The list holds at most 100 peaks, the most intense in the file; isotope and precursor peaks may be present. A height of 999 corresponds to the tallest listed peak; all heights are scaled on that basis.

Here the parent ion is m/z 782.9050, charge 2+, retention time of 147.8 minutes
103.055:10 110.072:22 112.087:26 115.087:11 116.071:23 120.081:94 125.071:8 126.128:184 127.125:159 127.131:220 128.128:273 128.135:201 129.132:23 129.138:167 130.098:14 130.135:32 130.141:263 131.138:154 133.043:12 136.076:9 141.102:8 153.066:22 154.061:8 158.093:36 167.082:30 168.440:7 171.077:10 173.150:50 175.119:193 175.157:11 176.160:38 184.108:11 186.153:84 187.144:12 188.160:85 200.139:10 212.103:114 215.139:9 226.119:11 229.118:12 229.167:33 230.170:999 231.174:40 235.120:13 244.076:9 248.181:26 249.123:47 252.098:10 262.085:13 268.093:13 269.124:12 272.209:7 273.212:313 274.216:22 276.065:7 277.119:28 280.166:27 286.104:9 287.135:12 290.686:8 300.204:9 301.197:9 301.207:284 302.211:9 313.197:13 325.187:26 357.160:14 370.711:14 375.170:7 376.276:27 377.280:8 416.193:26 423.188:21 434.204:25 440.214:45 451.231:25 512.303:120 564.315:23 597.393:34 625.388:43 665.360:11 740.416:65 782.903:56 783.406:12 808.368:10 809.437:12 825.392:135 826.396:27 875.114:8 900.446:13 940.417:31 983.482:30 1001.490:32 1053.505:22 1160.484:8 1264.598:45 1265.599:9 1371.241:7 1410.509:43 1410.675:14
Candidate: [TMT6plex]-APNIDC[Carbamidomethyl]TLFER [0.99]
Molecular formula: C65[13C]4H110N17[15N]O21S | Calculated mass: 1563.7918 Da | Precursor mass error: +2.3 ppm | Intensity explained: 85% | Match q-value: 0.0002 | Order not fixed by the main ion series: P2-N3, F9-E10
Fragment annotation: immonium R-NH3 at 112.087, immonium F at 120.081, reporter at 126.128, reporter at 127.125, reporter at 127.131, reporter at 128.128, reporter at 128.135, reporter at 129.132, reporter at 129.138, reporter at 130.135, reporter at 130.141, reporter at 131.138, immonium C(cam) at 133.043, y1-NH3 at 158.093, y1 at 175.119, internal PN-CO at 184.108, internal TL-CO at 187.144, internal PN at 212.103, internal TL at 215.139, internal ID at 229.118, intact tag at 230.170, intact tag 13C at 231.174, internal C[Carbamidomethyl]T-H2O at 244.076, internal FE-CO at 249.123, internal C[Carbamidomethyl]T at 262.085, a1 at 273.212, a1 13C at 274.216, internal DC[Carbamidomethyl] at 276.065, internal FE at 277.119, y2-NH3 at 287.135, b1 at 301.207, b1 13C at 302.211, internal PNI at 325.187, internal C[Carbamidomethyl]TL-H2O at 357.160, internal C[Carbamidomethyl]TL at 375.170, y3-NH3 at 434.204, internal PNID at 440.214, y3 at 451.231, b3 at 512.303, y4 at 564.315, a4 at 597.393, b4 at 625.388, y5 at 665.360, b5 at 740.416, precursor(2+) at 782.903, precursor(2+) 13C at 783.406, y6-NH3 at 808.368, y6 at 825.392, y6 13C at 826.396, b6 at 900.446, y7 at 940.417, b7-H2O at 983.482, b7 at 1001.490, y8 at 1053.505, y10 at 1264.598, y10 13C at 1265.599

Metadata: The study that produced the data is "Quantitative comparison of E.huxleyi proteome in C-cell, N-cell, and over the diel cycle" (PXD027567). The sample material stems from Emiliania huxleyi. For digestion, trypsin was used. Tandem mass spectra were obtained on Q Exactive HF by means of HCD fragmentation.